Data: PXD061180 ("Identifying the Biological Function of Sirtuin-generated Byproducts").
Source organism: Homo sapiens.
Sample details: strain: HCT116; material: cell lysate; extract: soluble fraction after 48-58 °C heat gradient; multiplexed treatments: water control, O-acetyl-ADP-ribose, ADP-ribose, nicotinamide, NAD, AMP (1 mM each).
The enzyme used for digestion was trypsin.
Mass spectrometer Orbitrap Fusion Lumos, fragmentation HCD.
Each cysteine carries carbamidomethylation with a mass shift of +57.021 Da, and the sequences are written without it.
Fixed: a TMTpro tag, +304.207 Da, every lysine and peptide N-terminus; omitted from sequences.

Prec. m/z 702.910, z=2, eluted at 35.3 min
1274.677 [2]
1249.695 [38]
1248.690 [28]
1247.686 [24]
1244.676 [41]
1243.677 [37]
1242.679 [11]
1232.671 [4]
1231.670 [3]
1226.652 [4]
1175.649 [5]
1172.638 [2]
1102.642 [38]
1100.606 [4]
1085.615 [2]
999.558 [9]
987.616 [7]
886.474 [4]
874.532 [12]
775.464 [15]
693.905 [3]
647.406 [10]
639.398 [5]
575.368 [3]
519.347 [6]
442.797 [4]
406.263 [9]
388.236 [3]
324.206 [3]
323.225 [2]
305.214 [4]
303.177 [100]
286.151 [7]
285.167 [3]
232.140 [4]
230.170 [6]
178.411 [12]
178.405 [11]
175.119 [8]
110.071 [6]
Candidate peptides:
  TLQQVLDQR (0.99)
Mods: only the fixed ones | Formula: C54[13C]7H106N16[15N]2O19 | Calculated mass: 1403.8057 Da | Matched intensity: 48% | Backbone bonds with an ion: 8 of 8 | Taxon: Homo sapiens | Measured neutral mass: 1403.805 Da
Explained peaks:
y2: 303.177
b7: 1102.642
b4: 775.464
b5: 874.532
b3: 647.406
b1: 406.263
y8: 999.558
y1: 175.119
b6: 987.616
y2-NH3: 286.151
b2: 519.347
intact tag: 305.214
y7: 886.474
precursor-H2O^2: 693.905
y2-H2O: 285.167
b7-NH3: 1085.615